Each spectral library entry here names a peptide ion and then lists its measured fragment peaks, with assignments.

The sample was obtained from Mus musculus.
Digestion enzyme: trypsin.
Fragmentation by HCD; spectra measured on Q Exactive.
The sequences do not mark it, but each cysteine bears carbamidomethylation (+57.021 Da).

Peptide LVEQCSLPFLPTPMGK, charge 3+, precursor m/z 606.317
* [129.102,5] [y_1-H2O]
* [136.076,14]
* [147.113,4] [y_1]
* [171.114,7] [internal PT-CO]
* [173.129,10]
* [175.119,10]
* [183.113,14]
* [185.166,11] [a_2]
* [187.144,4]
* [199.107,6] [internal PT]
* [199.181,6]
* [201.124,12]
* [204.135,14] [y_2]
* [207.114,7]
* [213.160,9] [b_2]
* [217.134,28] [internal PF-CO]
* [229.100,4] [internal PM]
* [240.098,5] [internal EQ-H2O]
* [245.129,39] [internal PF]
* [254.150,12]
* [258.109,5] [internal EQ]
* [304.132,5]
* [304.656,11]
* [313.661,5]
* [315.669,20] [y_6 2+]
* [335.175,5] [y_3]
* [343.144,5] [internal CSL-H2O]
* [358.214,14] [internal LPF]
* [361.155,5] [internal CSL]
* [378.142,5]
* [409.232,21]
* [414.214,6] [y_4-H2O]
* [427.201,4] [internal PTPM]
* [432.229,75] [y_4]
* [434.231,5]
* [470.262,5] [b_4]
* [494.271,15] [y_9 2+]
* [533.278,10] [y_5]
* [539.281,5]
* [540.271,7]
* [543.261,10]
* [597.294,40]
* [608.302,7]
* [612.319,16] [y_6-H2O]
* [630.330,100] [y_6]
* [699.310,10] [b_6-H2O]
* [710.379,29]
* [717.326,14] [b_6]
* [743.413,22] [y_7]
* [812.395,11] [b_7-H2O]
* [823.462,13]
* [824.464,16]
* [830.409,26] [b_7]
* [878.426,5]
* [879.431,5]
* [890.482,12] [y_8]
* [919.500,4]
* [937.550,6]
* [987.534,31] [y_9]
* [1051.570,5]
* [1052.579,6]
* [1074.522,6] [b_9]
* [1152.636,6]
* [1153.627,12]
Probability: 99%